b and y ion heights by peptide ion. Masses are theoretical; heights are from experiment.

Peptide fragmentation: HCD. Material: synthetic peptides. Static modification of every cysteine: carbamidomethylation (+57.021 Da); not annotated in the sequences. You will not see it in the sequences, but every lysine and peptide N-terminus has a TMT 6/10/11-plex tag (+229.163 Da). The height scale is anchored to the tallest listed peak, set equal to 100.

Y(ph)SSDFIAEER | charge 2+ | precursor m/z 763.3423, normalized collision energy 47
(175.1190 : 100.0)[y1] (304.1616 : 67.0)[y2] (433.2041 : 6.0)[y3]
(473.1999 : 21.0)[b1] (504.2412 : 14.0)[y4] (560.2319 : 10.0)[b2]
(617.3253 : 4.0)[y5] (647.2639 : 5.0)[b3] (762.2909 : 82.0)[b4]
(764.3937 : 23.0)[y6] (879.4207 : 2.0)[y7] (909.3593 : 19.0)[b5]
(966.4527 : 1.0)[y8] (1022.4434 : 3.0)[b6] (1053.4847 : 2.0)[y9]
(1093.4805 : 1.0)[b7]

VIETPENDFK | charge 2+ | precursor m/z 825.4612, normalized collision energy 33
(329.2386 : 83.0)[b1] (376.2757 : 28.0)[y1] (442.3227 : 44.0)[b2]
(489.7583 : 5.0)[y6++] (523.3442 : 100.0)[y2] (540.2822 : 1.0)[y7++]
(571.3653 : 66.0)[b3] (638.3711 : 10.0)[y3] (672.4130 : 56.0)[b4]
(752.4140 : 17.0)[y4] (769.4657 : 1.0)[b5] (881.4566 : 4.0)[y5]
(898.5083 : 9.0)[b6] (978.5094 : 67.0)[y6] (1012.5513 : 3.0)[b7]
(1079.5570 : 24.0)[y7] (1127.5781 : 39.0)[b8] (1208.5996 : 24.0)[y8]
(1274.6466 : 4.0)[b9] (1321.6837 : 30.0)[y9]

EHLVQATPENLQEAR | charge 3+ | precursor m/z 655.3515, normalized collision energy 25
(175.1190 : 2.0)[y1] (246.1561 : 5.0)[y2] (248.6395 : 3.0)[b2++]
(305.1815 : 18.0)[b3++] (354.7157 : 16.0)[b4++] (359.2128 : 1.0)[b1]
(375.1987 : 2.0)[y3] (418.7450 : 73.0)[b5++] (454.2636 : 54.0)[b6++]
(478.7434 : 45.0)[y8++] (496.2717 : 41.0)[b2] (503.2572 : 6.0)[y4]
(504.7874 : 22.0)[b7++] (529.2673 : 10.0)[y9++] (553.3138 : 1.0)[b8++]
(609.3558 : 22.0)[b3] (616.3413 : 3.0)[y5] (617.8351 : 1.0)[b9++]
(628.8151 : 2.0)[y11++] (674.8566 : 2.0)[b10++] (708.4242 : 38.0)[b4]
(730.3842 : 9.0)[y6] (731.3986 : 5.0)[b11++] (836.4828 : 7.0)[b5]
(859.4268 : 6.0)[y7] (907.5199 : 7.0)[b6] (956.4796 : 100.0)[y8]
(1008.5676 : 11.0)[b7] (1057.5272 : 15.0)[y9] (1128.5643 : 14.0)[y10]
(1256.6229 : 7.0)[y11]

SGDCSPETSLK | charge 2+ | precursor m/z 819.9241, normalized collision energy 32
(317.2022 : 15.0)[b1] (374.2237 : 6.0)[b2] (376.2757 : 48.0)[y1]
(489.2506 : 100.0)[b3] (489.3598 : 13.0)[y2] (576.3918 : 20.0)[y3]
(649.2813 : 18.0)[b4] (677.4395 : 28.0)[y4] (736.3133 : 41.0)[b5]
(806.4821 : 3.0)[y5] (903.5349 : 50.0)[y6] (962.4087 : 21.0)[b7]
(990.5669 : 17.0)[y7] (1063.4563 : 11.0)[b8] (1150.5975 : 55.0)[y8]
(1263.5724 : 15.0)[b10] (1265.6245 : 4.0)[y9] (1322.6460 : 11.0)[y10]

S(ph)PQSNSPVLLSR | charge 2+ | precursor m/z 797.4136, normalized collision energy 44
(175.1190 : 100.0)[y1] (262.1510 : 26.0)[y2] (375.2350 : 19.0)[y3]
(397.1686 : 39.0)[b1] (488.3191 : 24.0)[y4] (622.2799 : 14.0)[b3]
(684.4403 : 36.0)[y6] (771.4723 : 15.0)[y7] (885.5153 : 8.0)[y8]
(972.5472 : 17.0)[y9] (1100.6058 : 8.0)[y10] (1197.6586 : 28.0)[y11]

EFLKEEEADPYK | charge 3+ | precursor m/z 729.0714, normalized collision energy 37
(318.6996 : 3.0)[y3++] (359.2128 : 13.0)[b1] (376.2757 : 25.0)[y1]
(488.8152 : 6.0)[b4++] (506.2812 : 10.0)[b2] (539.3391 : 11.0)[y2]
(553.3365 : 11.0)[b5++] (617.8578 : 11.0)[b6++] (619.3653 : 7.0)[b3]
(636.3918 : 100.0)[y3] (682.3791 : 13.0)[b7++] (717.8976 : 7.0)[b8++]
(751.4188 : 4.0)[y4] (775.4111 : 67.0)[b9++] (783.9244 : 3.0)[y9++]
(822.4559 : 4.0)[y5] (905.4692 : 2.0)[b11++] (914.0007 : 7.0)[y11++]
(951.4985 : 4.0)[y6] (1080.5410 : 4.0)[y7] (1209.5836 : 4.0)[y8]
(1234.7084 : 2.0)[b6] (1434.7881 : 3.0)[b8] (1549.8151 : 8.0)[b9]

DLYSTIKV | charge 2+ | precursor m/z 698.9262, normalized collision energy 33
(345.1971 : 89.0)[b1] (458.2812 : 58.0)[b2] (475.3441 : 51.0)[y2]
(588.4282 : 22.0)[y3] (621.3445 : 50.0)[b3] (640.3867 : 100.0)[b7++]
(689.4759 : 31.0)[y4] (708.3766 : 29.0)[b4] (776.5079 : 54.0)[y5]
(809.4243 : 28.0)[b5] (922.5083 : 25.0)[b6] (939.5712 : 46.0)[y6]
(1052.6553 : 27.0)[y7]

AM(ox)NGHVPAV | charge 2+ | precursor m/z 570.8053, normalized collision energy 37
(118.0863 : 1.0)[y1] (189.1234 : 15.0)[y2] (286.1761 : 100.0)[y3]
(301.2073 : 3.0)[b1] (347.1876 : 7.0)[y7++] (378.6866 : 68.0)[b5++]
(385.2445 : 5.0)[y4] (428.2209 : 10.0)[b6++] (448.2427 : 5.0)[b2]
(476.7473 : 2.0)[b7++] (512.2658 : 1.0)[b8++] (562.2856 : 6.0)[b3]
(619.3071 : 28.0)[b4] (693.3679 : 14.0)[y7] (756.3660 : 49.0)[b5]
(855.4344 : 14.0)[b6]

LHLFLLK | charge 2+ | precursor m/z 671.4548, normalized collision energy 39
(343.2543 : 98.0)[b1] (376.2757 : 81.0)[y1] (480.3132 : 100.0)[b2]
(489.3598 : 59.0)[y2] (500.3313 : 3.0)[y6++] (593.3973 : 57.0)[b3]
(602.4438 : 43.0)[y3] (740.4656 : 41.0)[b4] (749.5123 : 66.0)[y4]
(853.5497 : 25.0)[b5] (862.5963 : 34.0)[y5] (966.6338 : 6.0)[b6]
(999.6553 : 21.0)[y6]

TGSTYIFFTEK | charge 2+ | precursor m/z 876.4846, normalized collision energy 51
(331.2179 : 46.0)[b1] (376.2757 : 38.0)[y1] (388.2393 : 44.0)[b2]
(475.2714 : 99.0)[b3] (505.3183 : 12.0)[y2] (576.3190 : 100.0)[b4]
(606.3660 : 8.0)[y3] (711.3793 : 89.0)[y10++] (739.3824 : 48.0)[b5]
(753.4344 : 3.0)[y4] (852.4664 : 11.0)[b6] (999.5349 : 2.0)[b7]

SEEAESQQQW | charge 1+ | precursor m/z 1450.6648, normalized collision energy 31
(317.2022 : 8.0)[b1] (446.2448 : 25.0)[b2] (575.2874 : 50.0)[b3]
(646.3245 : 46.0)[b4] (775.3671 : 100.0)[b5] (862.3992 : 51.0)[b6]
(990.4578 : 78.0)[b7] (1118.5164 : 91.0)[b8] (1246.5750 : 61.0)[b9]

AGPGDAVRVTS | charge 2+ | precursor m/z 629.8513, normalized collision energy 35
(207.0975 : 11.0)[y2] (301.2073 : 45.0)[b1] (358.2288 : 27.0)[b2]
(462.2671 : 5.0)[y4] (477.2719 : 49.0)[b8++] (512.3030 : 3.0)[b4]
(526.8062 : 6.0)[b9++] (561.3355 : 3.0)[y5] (577.3300 : 22.0)[b10++]
(627.3300 : 100.0)[b5] (632.3726 : 97.0)[y6] (698.3671 : 47.0)[b6]
(797.4355 : 16.0)[b7] (901.4738 : 16.0)[y9] (958.4952 : 29.0)[y10]

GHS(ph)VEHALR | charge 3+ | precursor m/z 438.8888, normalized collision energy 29
(175.1190 : 37.0)[y1] (212.6289 : 20.0)[b2++] (248.6532 : 97.0)[y4++]
(287.1917 : 6.0)[b1] (288.2030 : 18.0)[y2] (296.1281 : 8.0)[b3++]
(313.1745 : 16.0)[y5++] (359.2401 : 76.0)[y3] (362.7086 : 11.0)[y6++]
(410.1836 : 8.0)[b5++] (424.2506 : 35.0)[b2] (478.7131 : 5.0)[b6++]
(496.2990 : 100.0)[y4] (625.3416 : 69.0)[y5] (724.4100 : 4.0)[y6]

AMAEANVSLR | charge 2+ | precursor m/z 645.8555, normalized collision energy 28
(175.1190 : 100.0)[y1] (288.2030 : 13.0)[y2] (301.2073 : 83.0)[b1]
(375.2350 : 11.0)[y3] (432.2478 : 45.0)[b2] (474.3035 : 9.0)[y4]
(503.2849 : 30.0)[b3] (632.3275 : 92.0)[b4] (659.3835 : 90.0)[y6]
(703.3646 : 29.0)[b5] (788.4261 : 23.0)[y7] (817.4075 : 41.0)[b6]
(859.4632 : 34.0)[y8] (916.4760 : 41.0)[b7] (990.5037 : 52.0)[y9]
(1003.5080 : 37.0)[b8] (1116.5920 : 23.0)[b9]